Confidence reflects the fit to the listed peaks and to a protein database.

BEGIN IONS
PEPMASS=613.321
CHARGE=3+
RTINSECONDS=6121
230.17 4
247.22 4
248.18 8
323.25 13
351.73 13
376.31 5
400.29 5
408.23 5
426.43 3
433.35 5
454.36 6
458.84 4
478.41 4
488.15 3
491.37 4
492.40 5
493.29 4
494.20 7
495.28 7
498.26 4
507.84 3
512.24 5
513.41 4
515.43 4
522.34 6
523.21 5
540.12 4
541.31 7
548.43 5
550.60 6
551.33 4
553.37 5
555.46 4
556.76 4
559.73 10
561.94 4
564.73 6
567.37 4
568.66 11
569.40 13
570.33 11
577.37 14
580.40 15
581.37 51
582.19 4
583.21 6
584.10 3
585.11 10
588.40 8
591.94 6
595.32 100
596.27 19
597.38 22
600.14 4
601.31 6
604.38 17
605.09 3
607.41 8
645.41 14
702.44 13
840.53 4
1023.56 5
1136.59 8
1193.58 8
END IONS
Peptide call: AHEGEIGDLTLGPDGK[TMT6plex]
Estimated confidence: 99%
Next best: none
PTMs: a TMT 6/10/11-plex tag on K16
Chemical formula: C76[13C]4H129N20[15N]O28
Calculated monoisotopic mass: 1836.9420 Da
Order not fixed by the main ion series: A1-I6, G7-D8, L9-T10
Peak assignments:
y4++: 323.25
y5++: 351.73
y1: 376.31
y2: 433.35
b10++: 512.24
y8++: 515.43
y3: 548.43
b11-H2O++: 559.73
b11++: 568.66
b12-H2O++: 588.40
b12++: 597.38
y10++: 601.31
precursor-H2O+++: 607.41
y4: 645.41
y5: 702.44
b10: 1023.56
b11: 1136.59
b12: 1193.58

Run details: The sample analysed here came from Mus musculus. Experimental condition: strain: NIH3T3; material: cell lysate; extract: biotinylated 20(S)-hydroxycholesterol probe pulldown; method: TMT6plex labelling, real-time search. The protease used was trypsin. The data were collected using CID fragmentation. Expect fragment mass errors of up to 0.5 m/z.